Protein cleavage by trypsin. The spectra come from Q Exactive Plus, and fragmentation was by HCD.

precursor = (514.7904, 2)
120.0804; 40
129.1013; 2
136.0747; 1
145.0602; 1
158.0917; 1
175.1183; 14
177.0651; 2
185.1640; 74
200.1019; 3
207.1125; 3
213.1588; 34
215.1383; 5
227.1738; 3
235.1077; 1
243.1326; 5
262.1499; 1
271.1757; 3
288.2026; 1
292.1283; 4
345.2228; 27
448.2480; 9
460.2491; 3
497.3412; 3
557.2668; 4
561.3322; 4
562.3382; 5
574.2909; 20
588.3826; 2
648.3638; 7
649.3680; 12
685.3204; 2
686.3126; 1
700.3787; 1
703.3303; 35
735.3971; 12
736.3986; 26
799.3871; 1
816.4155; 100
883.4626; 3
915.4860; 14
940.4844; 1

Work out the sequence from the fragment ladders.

Precursor m/z 514.7904 at 2+ works out to 1027.566 Da neutral mass.

Reading the y ions from the C-terminus, with water plus a proton (19.018) as the start:
y1 175.1183: +156.1005 = R
y2 288.2026: +113.0843 = L/I
y3 345.2228: +57.0202 = G
y4 460.2491: +115.0263 = D
y5 574.2909: +114.0418 = N
y6 703.3303: +129.0394 = E
y7 816.4155: +113.0852 = L/I
y8 915.4860: +99.0705 = V
Between the last y ion and the whole peptide (MH+): 113.09 = L/I

The matched sequence, IVIENDGIR, has a theoretical mass of 1027.566 Da. Telling L from I takes more than these masses.

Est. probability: 99%
Assigned peaks:
| m/z | ion |
|---|---|
| 158.0917 | y1-NH3+ |
| 175.1183 | y1+ |
| 185.1640 | a2+ |
| 213.1588 | b2+ |
| 215.1383 | internal-IE-CO |
| 243.1326 | internal-IE |
| 271.1757 | y2-NH3+ |
| 288.2026 | y2+ |
| 345.2228 | y3+ |
| 460.2491 | y4+ |
| 557.2668 | y5-NH3+ |
| 574.2909 | y5+ |
| 685.3204 | y6-H2O+ |
| 686.3126 | y6-NH3+ |
| 703.3303 | y6+ |
| 799.3871 | y7-NH3+ |
| 816.4155 | y7+ |
| 915.4860 | y8+ |